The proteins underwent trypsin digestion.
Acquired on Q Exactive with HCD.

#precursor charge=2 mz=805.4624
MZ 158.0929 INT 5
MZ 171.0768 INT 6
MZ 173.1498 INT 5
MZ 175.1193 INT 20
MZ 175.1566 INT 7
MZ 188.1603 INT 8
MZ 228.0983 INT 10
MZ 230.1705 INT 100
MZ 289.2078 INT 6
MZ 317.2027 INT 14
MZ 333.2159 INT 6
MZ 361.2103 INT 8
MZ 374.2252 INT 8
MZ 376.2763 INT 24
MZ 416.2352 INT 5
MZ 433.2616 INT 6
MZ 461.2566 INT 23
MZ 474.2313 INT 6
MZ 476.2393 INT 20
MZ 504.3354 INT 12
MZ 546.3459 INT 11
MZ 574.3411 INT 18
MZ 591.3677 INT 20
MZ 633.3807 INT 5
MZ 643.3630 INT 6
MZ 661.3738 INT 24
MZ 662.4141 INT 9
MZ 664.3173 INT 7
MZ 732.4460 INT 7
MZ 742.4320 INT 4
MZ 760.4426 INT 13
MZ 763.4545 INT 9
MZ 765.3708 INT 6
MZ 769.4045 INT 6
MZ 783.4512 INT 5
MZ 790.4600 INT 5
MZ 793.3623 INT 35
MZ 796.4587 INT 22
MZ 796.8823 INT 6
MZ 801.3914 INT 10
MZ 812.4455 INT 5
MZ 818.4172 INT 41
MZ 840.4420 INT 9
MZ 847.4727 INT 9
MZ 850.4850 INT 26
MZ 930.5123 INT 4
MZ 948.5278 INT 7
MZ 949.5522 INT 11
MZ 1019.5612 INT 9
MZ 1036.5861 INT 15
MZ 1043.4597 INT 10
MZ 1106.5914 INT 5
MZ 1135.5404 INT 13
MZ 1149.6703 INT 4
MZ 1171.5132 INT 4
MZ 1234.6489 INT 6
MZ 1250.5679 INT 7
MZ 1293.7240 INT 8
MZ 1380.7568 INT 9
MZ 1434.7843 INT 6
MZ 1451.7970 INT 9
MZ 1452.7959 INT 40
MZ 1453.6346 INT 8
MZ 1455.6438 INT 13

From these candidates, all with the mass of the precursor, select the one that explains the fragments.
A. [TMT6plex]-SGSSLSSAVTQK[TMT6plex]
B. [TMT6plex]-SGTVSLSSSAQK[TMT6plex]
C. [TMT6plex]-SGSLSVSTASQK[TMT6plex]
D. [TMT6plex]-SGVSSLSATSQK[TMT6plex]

C

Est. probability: 0.99
Interpreted peaks: 230.1705 tag ion, 850.4850 y6+, 661.3738 b5+, 376.2763 y1+, 461.2566 b3+, 796.4587 prec-H2O++, 591.3677 y3+, 574.3411 b4+, 1036.5861 y8+, 317.2027 b1+, 760.4426 b6+, 504.3354 y2+, 949.5522 y7+, 546.3459 a4+, 847.4727 b7+, 763.4545 y5+, 1019.5612 b9+, 1293.7240 y11+, 374.2252 b2+, 732.4460 a6+, 948.5278 b8+, 289.2078 a1+, 433.2616 a3+, 643.3630 b5-H2O+, 1234.6489 b11+, 1106.5914 b10+, 633.3807 a5+, 742.4320 b6-H2O+, 1149.6703 y9+, 930.5123 b8-H2O+